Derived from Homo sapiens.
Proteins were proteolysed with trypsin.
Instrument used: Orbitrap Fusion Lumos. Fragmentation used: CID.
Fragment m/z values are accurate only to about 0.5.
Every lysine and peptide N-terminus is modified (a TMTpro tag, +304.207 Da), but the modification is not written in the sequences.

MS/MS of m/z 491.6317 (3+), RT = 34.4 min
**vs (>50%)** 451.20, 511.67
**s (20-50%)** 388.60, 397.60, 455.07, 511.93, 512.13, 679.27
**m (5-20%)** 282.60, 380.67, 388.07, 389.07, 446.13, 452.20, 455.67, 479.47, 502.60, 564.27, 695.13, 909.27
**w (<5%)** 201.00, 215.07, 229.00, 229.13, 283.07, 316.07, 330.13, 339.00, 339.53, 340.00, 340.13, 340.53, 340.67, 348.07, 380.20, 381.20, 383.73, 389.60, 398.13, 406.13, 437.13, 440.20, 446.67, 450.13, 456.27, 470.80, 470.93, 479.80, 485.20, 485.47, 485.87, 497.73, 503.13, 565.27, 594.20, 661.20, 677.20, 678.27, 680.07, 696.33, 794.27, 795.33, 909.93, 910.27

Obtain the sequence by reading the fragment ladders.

The precursor appears at m/z 491.6317 with charge 3+; its neutral mass is 1471.873 Da.

For the y series, read from the C-terminus and start from water plus a proton (19.018):
y1 451.20: +432.18 = K(+304.21)
y2 564.27: +113.07 = L/I
y3 679.27: +115.00 = D
From the final y ion to the full peptide (MH+): 793.61 = a gap, perhaps G + K(+304.21), after taking off the terminal +304.21

Series: b; read from: N-terminus; start: a proton (1.007):
b ion 594.20: +593.19 = a gap, perhaps C + W, after taking off the terminal +304.21
b ion 695.13: +100.93 = T
b ion 794.27: +99.14 = V
b ion 909.27: +115.00 = D
The last b ion falls 545.60 short of MH+ minus water, which corresponds to a gap, perhaps K(+304.21) + L/I

What the steps support is <593.19>TVDLK; they leave the rest open. Leu and Ile weigh the same, so both are written L.

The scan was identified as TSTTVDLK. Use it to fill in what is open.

[+304.2071]-TST weighs 593.335, for the gap of 593.19.
Calculated mass 1471.874 Da; observed 1471.873 Da.

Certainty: 99%
Interpreted peaks:
m/z 451.20: y1 +K
m/z 564.27: y2 +L
m/z 282.60: y2^2
m/z 679.27: y3 +D
m/z 594.20: b3 +TST
m/z 695.13: b4 +T
m/z 348.07: b4^2
m/z 794.27: b5 +V
m/z 397.60: b5^2
m/z 909.27: b6 +D
m/z 455.07: b6^2
m/z 511.67: b7^2 +L
m/z 661.20: y3-18
m/z 380.67: y4-18^2
m/z 677.20: b4-18
m/z 388.60: b5-18^2
m/z 446.13: b6-18^2
m/z 502.60: b7-18^2
m/z 452.20: y1+i
m/z 565.27: y2+i
m/z 678.27: b4-18+i
m/z 795.33: b5+i